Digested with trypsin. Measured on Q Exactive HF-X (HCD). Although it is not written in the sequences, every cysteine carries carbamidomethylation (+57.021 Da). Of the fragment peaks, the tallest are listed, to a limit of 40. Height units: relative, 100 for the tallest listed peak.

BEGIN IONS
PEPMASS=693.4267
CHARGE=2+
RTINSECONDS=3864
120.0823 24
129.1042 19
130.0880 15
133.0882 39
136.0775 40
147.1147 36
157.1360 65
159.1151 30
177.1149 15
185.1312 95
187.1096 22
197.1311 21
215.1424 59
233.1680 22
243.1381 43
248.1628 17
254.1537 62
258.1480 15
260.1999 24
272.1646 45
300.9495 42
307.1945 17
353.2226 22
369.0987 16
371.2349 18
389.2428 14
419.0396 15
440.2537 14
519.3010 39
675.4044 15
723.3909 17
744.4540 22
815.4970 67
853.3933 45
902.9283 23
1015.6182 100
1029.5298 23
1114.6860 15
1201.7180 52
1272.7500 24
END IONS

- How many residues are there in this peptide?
  Its length is 13 residues.

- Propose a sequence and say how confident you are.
  IASVSIAELLELK, 99%

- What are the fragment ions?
  y1-H2O+ at 129.1042 | y1-NH3+ at 130.0880 | y1+ at 147.1147 | a2+ at 157.1360 | int(SV-CO) at 159.1151 | b2+ at 185.1312 | int(SV) at 187.1096 | int(EL-CO) at 215.1424 | int(EL) at 243.1381 | b3-H2O+ at 254.1537 | int(ASV) at 258.1480 | y2+ at 260.1999 | b3+ at 272.1646 | b4-H2O+ at 353.2226 | b4+ at 371.2349 | y3+ at 389.2428 | b5-H2O+ at 440.2537 | y6+ at 744.4540 | y7+ at 815.4970 | y9+ at 1015.6182 | y10+ at 1114.6860 | y11+ at 1201.7180 | y12+ at 1272.7500

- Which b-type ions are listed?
  b2, b3 and b4.

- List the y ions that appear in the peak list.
  y1, y2, y3, y6, y7, y9, y10, y11 and y12.

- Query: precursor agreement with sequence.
  Error +15.2 ppm vs. calculated m/z 693.4161.

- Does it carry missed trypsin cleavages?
  No.